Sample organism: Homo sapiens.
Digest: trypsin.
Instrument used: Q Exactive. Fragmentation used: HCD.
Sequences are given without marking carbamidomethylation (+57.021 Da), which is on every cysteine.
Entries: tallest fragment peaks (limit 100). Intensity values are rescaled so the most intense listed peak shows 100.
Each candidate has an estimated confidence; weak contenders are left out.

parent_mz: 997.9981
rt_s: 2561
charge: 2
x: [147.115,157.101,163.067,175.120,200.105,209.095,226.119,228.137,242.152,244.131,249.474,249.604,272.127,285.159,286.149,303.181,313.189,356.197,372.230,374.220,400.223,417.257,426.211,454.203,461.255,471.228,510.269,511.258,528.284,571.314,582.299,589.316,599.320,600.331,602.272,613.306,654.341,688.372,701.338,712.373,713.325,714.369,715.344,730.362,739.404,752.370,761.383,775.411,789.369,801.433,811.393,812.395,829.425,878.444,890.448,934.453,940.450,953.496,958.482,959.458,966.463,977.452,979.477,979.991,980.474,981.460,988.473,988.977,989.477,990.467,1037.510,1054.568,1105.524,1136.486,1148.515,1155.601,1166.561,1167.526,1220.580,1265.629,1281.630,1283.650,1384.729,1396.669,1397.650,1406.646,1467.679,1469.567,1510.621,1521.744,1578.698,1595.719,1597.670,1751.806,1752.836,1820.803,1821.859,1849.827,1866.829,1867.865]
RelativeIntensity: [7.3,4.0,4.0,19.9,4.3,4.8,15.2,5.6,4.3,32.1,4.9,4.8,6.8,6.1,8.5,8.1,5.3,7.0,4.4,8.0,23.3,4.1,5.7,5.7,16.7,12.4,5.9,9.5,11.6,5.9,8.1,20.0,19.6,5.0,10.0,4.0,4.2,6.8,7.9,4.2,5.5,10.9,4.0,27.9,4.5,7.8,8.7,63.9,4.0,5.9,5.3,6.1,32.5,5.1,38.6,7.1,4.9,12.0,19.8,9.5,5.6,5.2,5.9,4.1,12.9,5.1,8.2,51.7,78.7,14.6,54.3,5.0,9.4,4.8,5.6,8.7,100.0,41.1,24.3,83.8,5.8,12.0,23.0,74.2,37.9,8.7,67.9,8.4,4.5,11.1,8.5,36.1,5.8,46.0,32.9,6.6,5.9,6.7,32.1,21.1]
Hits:
  KN(deam)GVQAMVEFDSVQSAQR (prob. 0.95)
Mods: deamidation on N2; Monoisotopic mass: 1993.9527 Da; Share of listed intensity explained: 72%; Bonds covered: 16 of 17; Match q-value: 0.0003; Organism: Homo sapiens
Marked peaks: y1 = 175.120 | int(QA) = 200.105 | b2-18 = 226.119 | int(VQ) = 228.137 | b2 = 244.131 | int(N(deam)GV) = 272.127 | int(GVQ) = 285.159 | y2-17 = 286.149 | y2 = 303.181 | int(GVQA) = 356.197 | a4 = 372.230 | y3 = 374.220 | b4 = 400.223 | y4 = 461.255 | b9-17^2+ = 471.228 | b5-18 = 510.269 | b5-17 = 511.258 | b5 = 528.284 | b6-17 = 582.299 | y5 = 589.316 | b6 = 599.320 | b11-17^2+ = 602.272 | y6 = 688.372 | b7-17 = 713.325 | b7 = 730.362 | y7 = 775.411 | y14-18^2+ = 789.369 | a8 = 801.433 | b15^2+ = 811.393 | b8-17 = 812.395 | b8 = 829.425 | y8 = 890.448 | b9-18 = 940.450 | b9 = 958.482 | prec-18^2+ = 988.977 | prec-17^2+ = 989.477 | y9 = 1037.510 | b10 = 1105.524 | y10-18 = 1148.515 | y10 = 1166.561 | b11 = 1220.580 | y11 = 1265.629 | y12 = 1396.669 | b13 = 1406.646 | y13 = 1467.679 | y14-17 = 1578.698 | y14 = 1595.719 | y16 = 1751.806 | y17-17 = 1849.827 | y17 = 1866.829